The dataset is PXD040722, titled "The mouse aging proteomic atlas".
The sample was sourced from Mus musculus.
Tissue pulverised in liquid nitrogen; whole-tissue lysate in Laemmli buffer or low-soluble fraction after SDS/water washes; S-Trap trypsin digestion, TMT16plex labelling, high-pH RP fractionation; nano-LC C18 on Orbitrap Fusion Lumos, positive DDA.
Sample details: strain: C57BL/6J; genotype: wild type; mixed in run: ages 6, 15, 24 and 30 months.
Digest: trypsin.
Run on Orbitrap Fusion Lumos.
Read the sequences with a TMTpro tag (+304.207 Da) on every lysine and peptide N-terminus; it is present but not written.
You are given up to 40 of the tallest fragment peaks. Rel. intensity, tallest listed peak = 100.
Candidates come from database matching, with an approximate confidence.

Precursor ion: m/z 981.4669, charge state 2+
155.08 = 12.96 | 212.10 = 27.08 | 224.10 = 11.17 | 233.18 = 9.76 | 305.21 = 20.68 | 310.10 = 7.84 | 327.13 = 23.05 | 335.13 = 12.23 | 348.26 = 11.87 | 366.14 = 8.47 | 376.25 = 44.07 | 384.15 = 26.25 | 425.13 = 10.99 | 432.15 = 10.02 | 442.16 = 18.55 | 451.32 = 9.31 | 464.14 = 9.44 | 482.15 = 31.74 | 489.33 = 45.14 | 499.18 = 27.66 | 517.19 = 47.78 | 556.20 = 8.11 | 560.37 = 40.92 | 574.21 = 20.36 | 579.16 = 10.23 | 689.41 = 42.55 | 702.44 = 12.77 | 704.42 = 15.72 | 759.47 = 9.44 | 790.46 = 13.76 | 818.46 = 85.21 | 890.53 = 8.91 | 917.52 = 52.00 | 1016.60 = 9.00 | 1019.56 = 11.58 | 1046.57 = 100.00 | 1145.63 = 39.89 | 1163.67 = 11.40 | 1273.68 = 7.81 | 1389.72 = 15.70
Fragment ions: 517.19 = y5, 574.21 = y6, 376.25 = b1, 489.33 = b2, 560.37 = b3, 689.41 = b4, 818.46 = b5, 917.52 = b6, 1046.57 = b7, 1145.63 = b8, 1273.68 = b9, 499.18 = y5-H2O, 556.20 = y6-H2O, 348.26 = a1, 790.46 = a5, 155.08 = GP internal, 212.10 = PN internal, 327.13 = PND internal, 384.15 = DGPN internal, 442.16 = PNDD internal, 305.21 = cleaved tag
Top candidate: ALAEEVEVQDGPNDDG, 99%
Mods: only the fixed ones
Formula: C75[13C]7H129N19[15N]2O34
Theoretical neutral mass: 1960.9186 Da
Error: +0.3 ppm
Explained intensity: 76%
Bond coverage: 11 of 15
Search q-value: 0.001
Protein match: Cytochrome c1, heme protein, mitochondrial (Cyc1, Q9D0M3)
Observed mass: 1960.919 Da
Specificity: one end was not made by the enzyme
Order taken from the database: P12-G16